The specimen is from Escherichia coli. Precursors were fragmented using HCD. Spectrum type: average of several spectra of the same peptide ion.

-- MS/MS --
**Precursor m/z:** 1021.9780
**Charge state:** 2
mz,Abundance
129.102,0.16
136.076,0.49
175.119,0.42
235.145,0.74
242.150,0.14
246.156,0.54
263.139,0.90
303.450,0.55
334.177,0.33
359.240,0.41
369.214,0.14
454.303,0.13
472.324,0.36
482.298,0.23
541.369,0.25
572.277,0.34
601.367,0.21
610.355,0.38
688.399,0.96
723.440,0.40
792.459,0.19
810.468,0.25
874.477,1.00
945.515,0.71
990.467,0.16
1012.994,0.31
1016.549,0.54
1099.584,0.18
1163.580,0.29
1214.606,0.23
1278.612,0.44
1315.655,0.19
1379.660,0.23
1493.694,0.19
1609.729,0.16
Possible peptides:
- VYATDNTDM[Oxidation]AAWSELLAR	99%
Modified residues: oxidation on M9
Cleavages seen: 15 of 17
Order not shown by the fragments: V1-Y2, T4-D5
Fragment assignments:
874.477	y7
688.399	y6
263.139	b2
235.145	a2
945.515	y8
1016.549	y9
246.156	y2
136.076	immonium Y
1278.612	y11
175.119	y1
359.240	y3
472.324	y4
334.177	b3
1163.580	y10
1379.660	y12
1214.606	y11-64
601.367	y5
1315.655	y12-64
1493.694	y13
1099.584	y10-64